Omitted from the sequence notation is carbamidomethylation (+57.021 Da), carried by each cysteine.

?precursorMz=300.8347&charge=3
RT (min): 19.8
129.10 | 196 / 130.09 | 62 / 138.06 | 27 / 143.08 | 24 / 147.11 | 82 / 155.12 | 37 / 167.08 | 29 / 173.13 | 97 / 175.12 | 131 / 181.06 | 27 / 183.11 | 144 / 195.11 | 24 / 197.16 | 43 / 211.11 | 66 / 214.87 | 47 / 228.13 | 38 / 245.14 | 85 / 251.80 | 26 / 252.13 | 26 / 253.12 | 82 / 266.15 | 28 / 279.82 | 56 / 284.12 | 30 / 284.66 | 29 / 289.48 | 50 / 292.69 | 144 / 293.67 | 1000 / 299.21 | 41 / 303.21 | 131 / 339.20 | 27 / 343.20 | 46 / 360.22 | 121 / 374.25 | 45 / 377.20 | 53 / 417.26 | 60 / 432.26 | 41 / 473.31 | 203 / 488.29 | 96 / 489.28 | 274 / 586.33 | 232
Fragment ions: 175.12 (y1); 245.14 (y4^2+); 284.12 (int PGE); 284.66 (y5-H2O^2+); 293.67 (y5^2+); 303.21 (y2); 343.20 (y6^2+); 432.26 (y3); 489.28 (y4); 586.33 (y5)
First choice: NTVPGEKR
ID confidence: high, 99%
Chemical formula: C37H65N13O13 | Precursor error: -0.2 ppm | Cleavages seen: 6 of 7 | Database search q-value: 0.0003 | Source protein: Serine hydroxymethyltransferase (glyA, B9L9J3) | Residues: 341-348 | Neutral mass: 899.482 Da | Residues the ladder does not order: N1-T2

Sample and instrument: In terms of species, the sample is from Nautilia sp. PV-1. Sample conditions: strain: PV-1; material: cells; genome: NZ_CP026530. The peptides come from proteins digested with trypsin. The instrument was Q Exactive HF.